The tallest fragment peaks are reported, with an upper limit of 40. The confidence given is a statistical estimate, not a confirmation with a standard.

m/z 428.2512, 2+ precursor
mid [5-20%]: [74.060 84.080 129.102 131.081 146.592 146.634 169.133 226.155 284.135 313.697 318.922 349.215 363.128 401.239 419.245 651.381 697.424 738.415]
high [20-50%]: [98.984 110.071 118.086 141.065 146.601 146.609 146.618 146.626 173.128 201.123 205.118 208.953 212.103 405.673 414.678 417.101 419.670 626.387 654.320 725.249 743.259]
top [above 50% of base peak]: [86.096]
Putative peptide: GTAPKPVSV, very high, 99%
Theoretical neutral mass: 854.4862 Da; Precursor error: +2.0 ppm; Bonds covered: 5 of 8; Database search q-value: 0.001; Protein match: Caskin-2 (CASKIN2, Q8WXE0); Precursor neutral mass: 854.488 Da
Interpreted peaks:
118.086: y1+
205.118: y2+
401.239: y4+
626.387: y6+
313.697: y6++
697.424: y7+
349.215: y7++
651.381: b7+
738.415: b8+
141.065: b2-H2O+
212.103: b3-H2O+
131.081: a2+
419.245: parent-H2O++
74.060: imm T
84.080: imm K-NH3

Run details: The biological source of the sample is Homo sapiens. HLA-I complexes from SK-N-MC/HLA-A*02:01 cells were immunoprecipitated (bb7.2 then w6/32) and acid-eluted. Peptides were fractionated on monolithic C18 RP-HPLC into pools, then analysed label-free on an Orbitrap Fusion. Sample conditions: run type: fraction series; strain: SK-N-MC expressing HLA-A*02:01; material: cells; health: Ewing sarcoma; treatment: interferon gamma; dose: 100 IU/mL; time: 24 h; extract: HLA class I peptides (bb7.2 immunoprecipitation); fraction: 10. The peptides were not produced by a protease digestion step. Instrument: Orbitrap Fusion (fragmentation by HCD).